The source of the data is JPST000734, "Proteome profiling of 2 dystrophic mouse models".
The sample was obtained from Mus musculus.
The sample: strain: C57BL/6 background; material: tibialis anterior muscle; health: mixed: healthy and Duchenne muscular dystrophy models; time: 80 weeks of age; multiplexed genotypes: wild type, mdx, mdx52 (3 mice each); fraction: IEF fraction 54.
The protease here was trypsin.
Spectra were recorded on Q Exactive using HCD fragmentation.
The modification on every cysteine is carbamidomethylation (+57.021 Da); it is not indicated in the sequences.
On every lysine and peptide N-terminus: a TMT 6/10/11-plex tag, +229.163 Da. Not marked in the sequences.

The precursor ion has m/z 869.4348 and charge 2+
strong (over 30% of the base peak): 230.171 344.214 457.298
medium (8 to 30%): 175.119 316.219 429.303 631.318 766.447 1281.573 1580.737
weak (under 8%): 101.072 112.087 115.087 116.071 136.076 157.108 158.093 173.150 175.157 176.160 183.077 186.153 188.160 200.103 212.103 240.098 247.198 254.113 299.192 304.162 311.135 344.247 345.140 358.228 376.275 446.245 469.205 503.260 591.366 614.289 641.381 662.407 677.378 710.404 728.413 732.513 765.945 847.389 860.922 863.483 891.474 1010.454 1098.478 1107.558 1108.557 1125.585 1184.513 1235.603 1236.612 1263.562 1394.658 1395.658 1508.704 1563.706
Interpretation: NLPSSYSEQAQER (0.99)
Mods: only the fixed ones | Chemical formula: C70[13C]4H117N20[15N]O27 | Calculated monoisotopic mass: 1736.8532 Da | Precursor error: +1.0 ppm | Protein: RIKEN cDNA 9330159F19 gene (9330159F19Rik, D3Z623) | Species: Mus musculus | Neutral mass: 1736.855 Da
Explained peaks: 175.12: y1, 304.16: y2, 503.26: y4, 631.32: y5, 847.39: y7, 1010.45: y8, 1184.51: y10, 1281.57: y11, 1394.66: y12, 344.21: b1, 457.30: b2, 641.38: b4, 728.41: b5, 891.47: b6, 1107.56: b8, 1235.60: b9, 157.11: y1-H2O, 158.09: y1-NH3, 614.29: y5-NH3, 1263.56: y11-H2O, 710.40: b5-H2O, 316.22: a1, 429.30: a2, 863.48: a6, 860.92: parent-NH3^2+, 200.10: internal-QA, 345.14: internal-SEQ, 101.07: Q immonium, 112.09: R-NH3 immonium, 136.08: Y immonium, 230.17: whole tag, 1108.56: b8 isotope, 1236.61: b9 isotope